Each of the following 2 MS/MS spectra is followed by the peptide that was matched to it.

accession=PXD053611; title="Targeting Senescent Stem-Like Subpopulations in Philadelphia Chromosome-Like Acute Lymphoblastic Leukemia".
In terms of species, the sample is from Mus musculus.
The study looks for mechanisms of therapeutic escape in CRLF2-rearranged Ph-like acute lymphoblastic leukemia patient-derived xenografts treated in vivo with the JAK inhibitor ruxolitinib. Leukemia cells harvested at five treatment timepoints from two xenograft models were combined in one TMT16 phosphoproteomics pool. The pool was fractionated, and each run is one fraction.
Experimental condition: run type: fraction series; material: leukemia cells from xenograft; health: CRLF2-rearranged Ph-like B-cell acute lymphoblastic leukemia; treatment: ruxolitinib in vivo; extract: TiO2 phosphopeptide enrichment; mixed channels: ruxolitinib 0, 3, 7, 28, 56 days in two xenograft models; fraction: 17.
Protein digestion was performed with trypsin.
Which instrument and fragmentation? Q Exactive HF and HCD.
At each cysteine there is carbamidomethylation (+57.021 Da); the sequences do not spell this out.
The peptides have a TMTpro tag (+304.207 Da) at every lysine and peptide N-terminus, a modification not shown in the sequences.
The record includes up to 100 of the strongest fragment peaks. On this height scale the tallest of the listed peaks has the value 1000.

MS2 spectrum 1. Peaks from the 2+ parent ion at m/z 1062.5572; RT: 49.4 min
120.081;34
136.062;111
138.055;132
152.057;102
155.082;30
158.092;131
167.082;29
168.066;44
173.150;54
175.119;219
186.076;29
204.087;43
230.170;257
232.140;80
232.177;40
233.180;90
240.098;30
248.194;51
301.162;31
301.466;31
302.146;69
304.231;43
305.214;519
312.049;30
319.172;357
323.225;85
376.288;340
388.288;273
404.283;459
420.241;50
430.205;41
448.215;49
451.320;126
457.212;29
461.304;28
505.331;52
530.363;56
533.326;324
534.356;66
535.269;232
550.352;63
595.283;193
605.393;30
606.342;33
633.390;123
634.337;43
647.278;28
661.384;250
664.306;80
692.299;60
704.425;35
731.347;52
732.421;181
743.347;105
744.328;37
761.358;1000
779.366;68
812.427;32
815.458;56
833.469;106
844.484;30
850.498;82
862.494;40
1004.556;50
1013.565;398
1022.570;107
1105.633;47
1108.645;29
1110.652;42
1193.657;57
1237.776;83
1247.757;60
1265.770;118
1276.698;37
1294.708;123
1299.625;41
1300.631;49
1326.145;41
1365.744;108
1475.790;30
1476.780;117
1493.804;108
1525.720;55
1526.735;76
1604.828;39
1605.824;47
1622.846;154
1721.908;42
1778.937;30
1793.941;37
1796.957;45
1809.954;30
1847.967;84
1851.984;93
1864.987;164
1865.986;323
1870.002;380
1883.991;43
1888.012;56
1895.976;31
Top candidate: VEQATKPS[Phospho]FESGR
Est. probability: 99%
Chemical formula: C77[13C]14H149N20[15N]4O31P | Precursor mass error: +4.2 ppm | Share of listed intensity explained: 56%
Assignments: 120.08 imm. F, 158.09 y1-NH3, 175.12 y1, 232.14 y2, 301.16 y3-H2O, 302.15 y3-NH3, 305.21 intact tag, 319.17 y3, 376.29 a1, 404.28 b1, 430.21 y4-H2O, 448.22 y4, 505.33 a2, 530.36 internal-KP, 533.33 b2, 534.36 internal-TK, 595.28 y5, 605.39 internal-ATK, 633.39 b6++, 661.38 b3, 664.31 y6-H3PO4, 704.43 a4, 732.42 b4, 761.36 y7-H3PO4, 815.46 b5-H2O, 833.47 b5, 1013.57 p-H3PO4++, 1193.66 y8-H3PO4, 1237.78 a6, 1247.76 b6-H2O, 1265.77 b6, 1294.71 y9-H3PO4, 1365.74 y10-H3PO4, 1493.80 y11-H3PO4, 1622.85 y12-H3PO4

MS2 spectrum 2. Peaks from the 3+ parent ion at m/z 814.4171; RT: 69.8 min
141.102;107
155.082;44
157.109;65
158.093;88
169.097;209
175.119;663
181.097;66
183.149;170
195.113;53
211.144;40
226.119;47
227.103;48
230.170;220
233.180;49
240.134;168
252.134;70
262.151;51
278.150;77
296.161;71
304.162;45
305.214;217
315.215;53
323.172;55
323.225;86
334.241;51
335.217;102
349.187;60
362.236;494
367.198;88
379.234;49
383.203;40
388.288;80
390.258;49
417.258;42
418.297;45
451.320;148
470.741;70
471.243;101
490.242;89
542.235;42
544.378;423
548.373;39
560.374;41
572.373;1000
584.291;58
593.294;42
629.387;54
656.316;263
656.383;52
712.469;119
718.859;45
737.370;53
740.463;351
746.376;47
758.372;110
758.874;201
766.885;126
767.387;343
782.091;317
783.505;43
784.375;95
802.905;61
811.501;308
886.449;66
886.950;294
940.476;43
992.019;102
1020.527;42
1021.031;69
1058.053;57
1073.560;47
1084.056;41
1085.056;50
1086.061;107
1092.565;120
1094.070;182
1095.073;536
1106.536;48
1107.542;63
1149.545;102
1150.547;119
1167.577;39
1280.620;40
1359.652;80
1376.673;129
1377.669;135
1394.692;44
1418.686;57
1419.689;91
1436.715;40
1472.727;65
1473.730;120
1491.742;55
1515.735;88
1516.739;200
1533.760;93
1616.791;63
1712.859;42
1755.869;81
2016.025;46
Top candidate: GPLPAAPPTAPERQPS[Phospho]WER
Est. probability: 99%
Chemical formula: C100[13C]7H167N28[15N]2O33P | Precursor mass error: +2.9 ppm | Share of listed intensity explained: 43% | Protein match: Reticulon-4 (Rtn4, Q99P72)
Assignments: 157.11 y1-H2O, 158.09 y1-NH3, 175.12 y1, 240.13 internal-PAA, 278.15 internal-PPT-H2O, 296.16 internal-PPT, 304.16 y2, 305.21 intact tag, 334.24 a1, 362.24 b1, 367.20 internal-APPT, 379.23 internal-PLPA, 383.20 internal-PER, 470.74 y7-H3PO4++, 490.24 y3, 544.38 a3, 572.37 b3, 593.29 internal-PPTAPE, 656.32 y5-H3PO4, 712.47 a5, 740.46 b5, 766.89 y13-H3PO4++, 783.51 a6, 784.38 y6-H3PO4, 811.50 b6, 886.45 y16-H3PO4++, 940.48 y7-H3PO4